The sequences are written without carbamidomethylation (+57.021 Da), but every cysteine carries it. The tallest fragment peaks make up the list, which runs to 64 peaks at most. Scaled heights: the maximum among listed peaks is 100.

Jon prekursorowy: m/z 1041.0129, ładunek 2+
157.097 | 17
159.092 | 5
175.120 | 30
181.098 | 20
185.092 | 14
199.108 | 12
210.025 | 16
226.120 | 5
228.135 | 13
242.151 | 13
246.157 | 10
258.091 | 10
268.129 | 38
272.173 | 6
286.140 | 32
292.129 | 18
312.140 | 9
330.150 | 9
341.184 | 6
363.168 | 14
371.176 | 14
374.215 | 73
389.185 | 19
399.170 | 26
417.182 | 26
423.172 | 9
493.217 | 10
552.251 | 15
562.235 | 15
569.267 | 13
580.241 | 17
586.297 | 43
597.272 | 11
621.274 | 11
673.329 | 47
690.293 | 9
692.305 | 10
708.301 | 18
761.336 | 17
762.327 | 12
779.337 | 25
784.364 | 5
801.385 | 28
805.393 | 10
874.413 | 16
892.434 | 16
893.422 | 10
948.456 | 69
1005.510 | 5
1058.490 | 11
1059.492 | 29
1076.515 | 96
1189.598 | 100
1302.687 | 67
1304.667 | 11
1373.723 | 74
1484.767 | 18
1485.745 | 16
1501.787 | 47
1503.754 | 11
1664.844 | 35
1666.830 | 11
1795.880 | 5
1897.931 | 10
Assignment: SPTMYQALIQFQSPDQAR 0.99
Mods: none; Formula: C91H141N25O29S; Calculated monoisotopic mass: 2080.0048 Da; Share of listed intensity explained: 87%; Cleavages seen: 15 of 17; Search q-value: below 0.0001; Species: Toxoplasma gondii
Matched peaks: y_1 +R 175.120; y_2 +A 246.157; y_3 +Q 374.215; y_5 +PD 586.297; y_6 +S 673.329; y_7 +Q 801.385; y_8 +F 948.456; y_9 +Q 1076.515; y_10 +I 1189.598; y_11 +L 1302.687; y_12 +A 1373.723; y_13 +Q 1501.787; y_14 +Y 1664.844; y_15 +M 1795.880; b_2 +SP 185.092; b_3 +T 286.140; b_4 +M 417.182; b_5 +Y 580.241; b_6 +Q 708.301; b_7 +A 779.337; b_8 +L 892.434; b_9 +I 1005.510; y_5-17 569.267; y_7-17 784.364; y_9-17 1059.492; y_13-17 1484.767; b_3-18 268.129; b_4-18 399.170; b_5-18 562.235; b_6-18 690.293; b_7-18 761.336; b_8-18 874.413; a_2 157.097; a_4 389.185; a_5 552.251; internal PT-18 181.098; internal PT 199.108; internal IQ 242.151; internal YQ 292.129; internal PTM-18 312.140; internal PTM 330.150; internal YQA 363.168; internal MYQ 423.172; internal PTMY 493.217; internal PTMYQ 621.274; internal PTMYQA 692.305

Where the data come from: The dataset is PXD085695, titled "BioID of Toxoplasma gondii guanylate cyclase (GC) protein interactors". Sample species: Toxoplasma gondii RH. Conditions of this sample: strain: RH; material: tachyzoites (purified from human foreskin fibroblasts); treatment: biotin 160 µM; time: 18 h; medium: D10 medium on human foreskin fibroblasts; extract: streptavidin pull-down of biotinylated proteins, on-bead trypsin digest. Proteolysis was carried out with trypsin. Acquisition was done on Q Exactive.